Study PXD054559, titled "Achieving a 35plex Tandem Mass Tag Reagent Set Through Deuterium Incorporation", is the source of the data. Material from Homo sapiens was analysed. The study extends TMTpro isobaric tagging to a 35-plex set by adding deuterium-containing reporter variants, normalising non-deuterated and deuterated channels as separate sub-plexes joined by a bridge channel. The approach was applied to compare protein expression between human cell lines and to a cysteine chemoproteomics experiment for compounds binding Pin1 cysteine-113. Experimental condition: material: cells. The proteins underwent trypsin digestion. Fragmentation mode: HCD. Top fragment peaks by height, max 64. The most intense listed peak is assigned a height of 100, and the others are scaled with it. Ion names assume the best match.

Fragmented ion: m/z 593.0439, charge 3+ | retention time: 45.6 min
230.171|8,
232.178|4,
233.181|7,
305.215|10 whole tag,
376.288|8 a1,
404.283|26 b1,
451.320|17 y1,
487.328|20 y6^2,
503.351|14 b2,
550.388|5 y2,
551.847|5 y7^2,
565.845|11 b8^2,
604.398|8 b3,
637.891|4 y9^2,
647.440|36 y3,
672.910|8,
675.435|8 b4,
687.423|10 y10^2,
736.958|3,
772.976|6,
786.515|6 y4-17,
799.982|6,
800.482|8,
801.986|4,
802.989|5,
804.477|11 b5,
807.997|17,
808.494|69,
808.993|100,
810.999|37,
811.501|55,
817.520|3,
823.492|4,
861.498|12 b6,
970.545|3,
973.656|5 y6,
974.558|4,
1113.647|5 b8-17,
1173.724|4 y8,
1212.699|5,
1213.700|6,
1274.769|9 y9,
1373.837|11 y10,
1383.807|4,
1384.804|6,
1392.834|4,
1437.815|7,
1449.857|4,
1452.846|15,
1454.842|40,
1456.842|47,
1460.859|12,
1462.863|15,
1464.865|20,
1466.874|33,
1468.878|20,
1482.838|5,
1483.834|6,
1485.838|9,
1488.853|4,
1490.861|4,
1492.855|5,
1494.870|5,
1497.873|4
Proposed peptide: (+304.21)-VVTAEGLRPVK(+304.21)
Confidence in the match: firm, 99%
Chemical formula: C68[13C]14H143N17[15N]4O21; Theoretical neutral mass: 1776.1118 Da; Explained intensity: 28%; Cleavages seen: 9 of 10; From protein: DNA damage-binding protein 1 (DDB1, Q16531); Protein positions: 43-53; Stretches of unproven order: L7-R8